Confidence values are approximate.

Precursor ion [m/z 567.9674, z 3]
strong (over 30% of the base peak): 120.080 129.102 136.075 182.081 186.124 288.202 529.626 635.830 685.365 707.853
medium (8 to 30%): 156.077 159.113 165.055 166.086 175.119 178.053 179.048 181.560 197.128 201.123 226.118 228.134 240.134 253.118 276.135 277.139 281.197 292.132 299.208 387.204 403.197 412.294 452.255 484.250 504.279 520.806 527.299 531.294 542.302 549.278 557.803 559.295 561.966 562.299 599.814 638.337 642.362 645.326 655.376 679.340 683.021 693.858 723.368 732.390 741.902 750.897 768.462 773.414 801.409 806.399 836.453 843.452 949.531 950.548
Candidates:
- DSIVGERGRLDSELR, likely
Annotation:
  175.119 y1
  288.202 y2
  504.279 y4
  529.626 y14+++
  542.302 b10++
  561.966 p-H2O+++
  562.299 p-NH3+++
  599.814 b11++
  635.830 y11-NH3++
  685.365 y12-NH3++
  707.853 b13++
  732.390 y6
  741.902 y13-NH3++

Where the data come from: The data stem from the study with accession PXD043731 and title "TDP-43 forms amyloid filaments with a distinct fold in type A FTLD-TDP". The biological source of the sample is Homo sapiens. Protein cleavage by chymotrypsin. Recorded with HCD fragmentation (instrument: Orbitrap Eclipse).